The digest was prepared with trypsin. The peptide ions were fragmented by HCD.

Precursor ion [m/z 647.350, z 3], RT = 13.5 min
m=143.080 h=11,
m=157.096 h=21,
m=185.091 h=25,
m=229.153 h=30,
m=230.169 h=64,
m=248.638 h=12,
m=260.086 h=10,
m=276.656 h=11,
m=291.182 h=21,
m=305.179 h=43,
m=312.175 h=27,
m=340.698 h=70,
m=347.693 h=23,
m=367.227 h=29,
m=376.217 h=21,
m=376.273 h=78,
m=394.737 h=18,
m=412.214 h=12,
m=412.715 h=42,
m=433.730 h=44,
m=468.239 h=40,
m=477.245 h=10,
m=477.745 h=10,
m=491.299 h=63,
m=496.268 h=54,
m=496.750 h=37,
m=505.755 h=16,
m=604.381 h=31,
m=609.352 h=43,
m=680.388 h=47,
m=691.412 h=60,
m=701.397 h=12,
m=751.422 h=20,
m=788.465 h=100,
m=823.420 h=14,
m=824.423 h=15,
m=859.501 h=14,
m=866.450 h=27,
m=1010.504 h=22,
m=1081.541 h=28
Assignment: [TMT6plex]-HELAADSGAAPSIDK[TMT6plex] [0.99]
Mods: a TMT 6/10/11-plex tag on the N-terminus and a TMT 6/10/11-plex tag on K15 | Share of listed intensity explained: 84% | Bonds covered: 14 of 14 | Neutral mass: 1939.028 Da
Peak assignments: 143.080 = internal-AA, 157.096 = internal-PS-CO, 185.091 = internal-PS, 230.169 = cleaved tag, 248.638 = b2^2, 260.086 = internal-DSG, 305.179 = b3^2, 340.698 = b4^2, 367.227 = b1, 376.217 = b5^2, 376.273 = y1, 394.737 = y5^2, 433.730 = b6^2, 468.239 = b7-H2O^2, 477.245 = b7^2, 477.745 = b7^2 13C, 491.299 = y2, 496.268 = b2, 496.750 = b8-H2O^2, 505.755 = b8^2, 604.381 = y3, 609.352 = b3, 680.388 = b4, 691.412 = y4, 751.422 = b5, 788.465 = y5, 859.501 = y6, 866.450 = b6, 1010.504 = b8, 1081.541 = b9